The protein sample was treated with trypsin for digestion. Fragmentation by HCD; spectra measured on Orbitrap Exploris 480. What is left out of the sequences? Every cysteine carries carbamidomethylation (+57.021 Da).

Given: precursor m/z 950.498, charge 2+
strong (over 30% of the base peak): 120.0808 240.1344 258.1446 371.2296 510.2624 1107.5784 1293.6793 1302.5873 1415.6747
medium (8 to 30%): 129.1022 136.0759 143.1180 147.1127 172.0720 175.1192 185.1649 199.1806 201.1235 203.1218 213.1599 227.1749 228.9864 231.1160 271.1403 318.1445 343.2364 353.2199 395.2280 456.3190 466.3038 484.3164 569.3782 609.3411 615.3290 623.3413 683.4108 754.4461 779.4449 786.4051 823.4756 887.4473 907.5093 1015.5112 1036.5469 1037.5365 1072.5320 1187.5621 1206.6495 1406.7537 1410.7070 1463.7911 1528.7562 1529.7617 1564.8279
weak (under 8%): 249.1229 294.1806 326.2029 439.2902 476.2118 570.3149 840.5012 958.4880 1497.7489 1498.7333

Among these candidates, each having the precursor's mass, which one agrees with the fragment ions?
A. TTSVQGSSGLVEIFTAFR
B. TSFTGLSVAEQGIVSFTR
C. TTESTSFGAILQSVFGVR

B, i.e. TSFTGLSVAEQGIVSFTR. How many b and y ions does each candidate match? 1 for A, 12 for B and 1 for C.

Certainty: 0.98
Peaks accounted for:
120.0808,immonium F
175.1192,y1
240.1344,int(GLS-H2O)
258.1446,int(GLS)
318.1445,b3-H2O
371.2296,int(LSVA)
476.2118,b5-H2O
510.2624,y4
609.3411,y5
779.4449,y7
907.5093,y8
1036.5469,y9
1107.5784,y10
1206.6495,y11
1293.6793,y12
1406.7537,y13
1463.7911,y14
1564.8279,y15